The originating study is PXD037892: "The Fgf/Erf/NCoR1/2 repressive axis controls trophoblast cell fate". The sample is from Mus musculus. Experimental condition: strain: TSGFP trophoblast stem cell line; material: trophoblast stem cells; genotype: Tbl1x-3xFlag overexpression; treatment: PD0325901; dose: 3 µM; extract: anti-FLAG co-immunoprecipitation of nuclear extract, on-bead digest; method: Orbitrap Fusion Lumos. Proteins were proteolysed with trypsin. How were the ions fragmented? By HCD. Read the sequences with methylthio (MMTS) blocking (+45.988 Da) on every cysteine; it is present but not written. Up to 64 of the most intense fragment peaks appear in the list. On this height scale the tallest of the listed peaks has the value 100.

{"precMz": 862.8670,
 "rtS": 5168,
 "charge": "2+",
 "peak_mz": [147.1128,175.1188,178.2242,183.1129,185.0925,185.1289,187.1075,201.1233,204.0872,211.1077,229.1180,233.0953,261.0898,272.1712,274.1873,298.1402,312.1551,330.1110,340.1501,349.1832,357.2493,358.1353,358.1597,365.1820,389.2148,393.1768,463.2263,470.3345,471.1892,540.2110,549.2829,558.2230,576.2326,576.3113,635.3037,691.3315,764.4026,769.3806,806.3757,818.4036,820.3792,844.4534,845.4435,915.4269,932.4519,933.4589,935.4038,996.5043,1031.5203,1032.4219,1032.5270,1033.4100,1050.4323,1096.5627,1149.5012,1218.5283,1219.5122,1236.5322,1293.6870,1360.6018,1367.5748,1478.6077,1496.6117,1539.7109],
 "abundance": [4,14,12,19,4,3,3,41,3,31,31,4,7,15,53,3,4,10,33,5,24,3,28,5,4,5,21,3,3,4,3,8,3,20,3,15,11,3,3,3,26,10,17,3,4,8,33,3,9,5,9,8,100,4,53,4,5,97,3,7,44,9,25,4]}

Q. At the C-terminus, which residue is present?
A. Arginine, R.

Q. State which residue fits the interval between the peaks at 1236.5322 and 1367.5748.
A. A difference of 131.0426 is observed; it matches methionine (M), residue mass 131.0405.

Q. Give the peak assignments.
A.
m/z 175.1188: y1
m/z 349.1832: y3
m/z 463.2263: y4
m/z 576.3113: y5
m/z 691.3315: y6
m/z 820.3792: y7
m/z 935.4038: y8
m/z 1050.4323: y9
m/z 1149.5012: y10
m/z 1236.5322: y11
m/z 1367.5748: y12
m/z 1496.6117: y13
m/z 229.1180: b2
m/z 358.1597: b3
m/z 576.2326: b5
m/z 1032.4219: y9-H2O
m/z 1033.4100: y9-NH3
m/z 1218.5283: y11-H2O
m/z 1219.5122: y11-NH3
m/z 1478.6077: y13-H2O
m/z 211.1077: b2-H2O
m/z 340.1501: b3-H2O
m/z 471.1892: b4-H2O
m/z 558.2230: b5-H2O
m/z 201.1233: a2
m/z 187.1075: int(SV)
m/z 233.0953: int(EM-CO)
m/z 261.0898: int(EM)

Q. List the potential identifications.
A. EVEMSVDDEDINSSR
Reliability: high
Other candidates: nothing close

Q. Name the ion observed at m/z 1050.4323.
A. The signal at m/z 1050.4323 corresponds to y9, namely the last 9 residues (DDEDINSSR), charge 1+.

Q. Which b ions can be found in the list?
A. b2, b3 and b5.